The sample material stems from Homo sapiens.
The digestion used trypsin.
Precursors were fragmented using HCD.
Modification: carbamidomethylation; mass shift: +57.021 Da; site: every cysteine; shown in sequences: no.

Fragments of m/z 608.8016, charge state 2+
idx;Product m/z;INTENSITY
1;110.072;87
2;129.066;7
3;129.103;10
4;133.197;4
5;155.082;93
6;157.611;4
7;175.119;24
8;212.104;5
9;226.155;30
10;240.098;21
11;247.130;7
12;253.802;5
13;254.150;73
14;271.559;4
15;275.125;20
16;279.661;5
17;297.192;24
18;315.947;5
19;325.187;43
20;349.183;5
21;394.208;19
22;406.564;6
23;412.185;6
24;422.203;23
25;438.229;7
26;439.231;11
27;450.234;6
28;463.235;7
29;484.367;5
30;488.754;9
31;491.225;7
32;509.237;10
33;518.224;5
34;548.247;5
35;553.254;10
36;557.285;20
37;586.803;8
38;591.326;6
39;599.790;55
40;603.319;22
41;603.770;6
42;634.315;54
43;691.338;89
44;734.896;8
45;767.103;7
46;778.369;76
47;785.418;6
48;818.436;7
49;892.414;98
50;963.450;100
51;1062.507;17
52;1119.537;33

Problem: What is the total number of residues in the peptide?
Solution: The peptide is 13 residues long.

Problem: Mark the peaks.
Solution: y1 +R at 175.12; y3 +SS at 349.18; y4 +T at 450.23; y6 +PS at 634.32; y7 +G at 691.34; y8 +S at 778.37; y9 +N at 892.41; y10 +A at 963.45; y12 +GV at 1119.54; b2 +PG at 155.08; b3 +V at 254.15; b4 +A at 325.19; b5 +N at 439.23; b5-NH3 at 422.20; b6-NH3 at 509.24; a3 at 226.16; a4 at 297.19; p-H2O^2 at 599.79

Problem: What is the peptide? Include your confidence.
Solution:
  PGVANSGPSTSSR, almost certain, 99%